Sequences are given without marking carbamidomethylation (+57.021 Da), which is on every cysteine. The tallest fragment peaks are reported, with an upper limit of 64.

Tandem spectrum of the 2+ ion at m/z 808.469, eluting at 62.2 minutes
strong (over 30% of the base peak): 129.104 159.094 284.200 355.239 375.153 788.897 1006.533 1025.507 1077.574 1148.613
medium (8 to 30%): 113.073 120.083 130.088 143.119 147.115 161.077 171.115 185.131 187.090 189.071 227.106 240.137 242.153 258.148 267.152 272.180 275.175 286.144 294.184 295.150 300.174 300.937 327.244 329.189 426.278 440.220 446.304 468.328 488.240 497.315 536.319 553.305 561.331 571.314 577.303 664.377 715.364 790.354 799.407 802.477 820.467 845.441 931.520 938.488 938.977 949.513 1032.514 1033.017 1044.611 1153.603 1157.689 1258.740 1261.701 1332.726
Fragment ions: 147.115 [y1], 294.184 [y2], 536.319 [y4], 664.377 [y5], 820.467 [y7], 949.513 [y8], 1006.533 [y9], 1077.574 [y10], 1148.613 [y11], 1261.701 [y12], 1332.726 [y13], 171.115 [b2], 284.200 [b3], 355.239 [b4], 468.328 [b5], 129.104 [y1-H2O], 130.088 [y1-NH3], 143.119 [a2], 327.244 [a4], 286.144 [EGV internal], 120.083 [imm F]
Peptide: GIIAIAAGEGVQELFK
Reliability: very high, 99%
PTMs: none
Calculated mass: 1614.8981 Da
Intensity explained: 37%
Backbone bonds with an ion: 12 of 15
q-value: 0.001
Protein's organism: Carnobacterium maltaromaticum
Precursor neutral mass: 1614.923 Da
Specificity: one end was not made by the enzyme

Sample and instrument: The sample: material: bacterial cells; medium: meat simulation medium; time: exponential growth phase. Enzymatic digestion was performed using trypsin. Fragment spectra were generated by HCD and measured on Q Exactive HF-X.